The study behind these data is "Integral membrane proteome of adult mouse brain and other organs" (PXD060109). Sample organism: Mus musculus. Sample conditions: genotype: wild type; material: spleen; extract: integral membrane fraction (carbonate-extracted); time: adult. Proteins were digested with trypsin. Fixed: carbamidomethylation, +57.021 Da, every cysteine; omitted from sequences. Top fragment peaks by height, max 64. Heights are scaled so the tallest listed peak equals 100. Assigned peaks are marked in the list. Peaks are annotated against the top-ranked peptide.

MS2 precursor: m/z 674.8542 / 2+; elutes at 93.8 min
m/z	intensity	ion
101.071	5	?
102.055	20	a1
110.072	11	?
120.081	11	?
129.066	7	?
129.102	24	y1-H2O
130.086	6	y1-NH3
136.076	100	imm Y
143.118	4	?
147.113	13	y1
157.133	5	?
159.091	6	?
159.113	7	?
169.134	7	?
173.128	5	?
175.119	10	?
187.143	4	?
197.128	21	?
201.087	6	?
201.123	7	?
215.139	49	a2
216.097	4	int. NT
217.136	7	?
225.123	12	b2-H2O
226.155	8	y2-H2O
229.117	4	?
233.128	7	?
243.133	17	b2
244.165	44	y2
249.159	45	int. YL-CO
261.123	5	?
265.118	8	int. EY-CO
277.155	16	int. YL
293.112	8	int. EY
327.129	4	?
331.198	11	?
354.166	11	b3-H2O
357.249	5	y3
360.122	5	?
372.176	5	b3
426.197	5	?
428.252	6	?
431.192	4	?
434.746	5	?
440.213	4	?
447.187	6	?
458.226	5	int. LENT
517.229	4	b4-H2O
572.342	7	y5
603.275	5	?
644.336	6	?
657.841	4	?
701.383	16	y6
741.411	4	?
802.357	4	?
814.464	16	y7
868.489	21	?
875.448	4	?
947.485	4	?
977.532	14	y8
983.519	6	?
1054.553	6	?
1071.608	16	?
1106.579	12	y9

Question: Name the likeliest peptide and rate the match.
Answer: EIEYLENTLPK, 99%

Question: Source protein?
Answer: L-selectin (Sell, P18337), residues 72 to 82.